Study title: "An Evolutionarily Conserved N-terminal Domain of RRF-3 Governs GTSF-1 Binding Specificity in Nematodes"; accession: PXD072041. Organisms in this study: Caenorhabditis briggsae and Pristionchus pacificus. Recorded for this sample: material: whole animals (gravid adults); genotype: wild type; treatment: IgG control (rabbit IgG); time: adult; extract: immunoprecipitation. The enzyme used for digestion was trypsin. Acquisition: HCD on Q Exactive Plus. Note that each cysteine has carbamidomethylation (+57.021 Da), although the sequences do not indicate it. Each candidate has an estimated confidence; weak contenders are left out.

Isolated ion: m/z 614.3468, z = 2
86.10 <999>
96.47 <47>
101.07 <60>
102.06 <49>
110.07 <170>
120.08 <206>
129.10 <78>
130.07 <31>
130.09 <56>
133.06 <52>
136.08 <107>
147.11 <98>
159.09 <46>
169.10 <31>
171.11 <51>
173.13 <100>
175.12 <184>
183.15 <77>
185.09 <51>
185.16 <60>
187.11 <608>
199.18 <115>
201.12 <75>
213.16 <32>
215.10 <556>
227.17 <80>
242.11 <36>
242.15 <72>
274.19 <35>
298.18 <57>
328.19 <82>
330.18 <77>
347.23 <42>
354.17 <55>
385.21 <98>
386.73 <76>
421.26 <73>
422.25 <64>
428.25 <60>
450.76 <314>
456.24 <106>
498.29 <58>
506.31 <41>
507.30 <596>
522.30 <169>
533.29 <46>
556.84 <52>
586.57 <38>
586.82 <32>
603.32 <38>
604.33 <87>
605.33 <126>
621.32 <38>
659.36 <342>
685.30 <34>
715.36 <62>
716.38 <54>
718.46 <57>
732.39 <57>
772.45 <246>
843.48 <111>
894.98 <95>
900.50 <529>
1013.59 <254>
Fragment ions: 86.10 = immonium L/I, 187.11 = a2, 507.30 = y9^2+, 215.10 = b2, 900.50 = y8, 659.36 = y5, 450.76 = y8^2+, 1013.59 = y9, 772.45 = y6, 120.08 = immonium F, 175.12 = y1, 110.07 = immonium H, 522.30 = y4, 843.48 = y7, 456.24 = b5, 385.21 = b4, 328.19 = b3, 330.18 = y5^2+, 386.73 = y6^2+, 421.26 = y3, 242.15 = internal-LGA, 422.25 = y7^2+, 185.16 = internal-VL-CO, 498.29 = y9-H2O^2+, 556.84 = y10^2+, 171.11 = internal-LG, 274.19 = y2, 213.16 = internal-VL
Proposed peptide: DVLGALHTFVR, 99%
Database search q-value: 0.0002
Protein's organism: Pristionchus pacificus
Neutral mass: 1226.679 Da
Order not fixed by the main ion series: none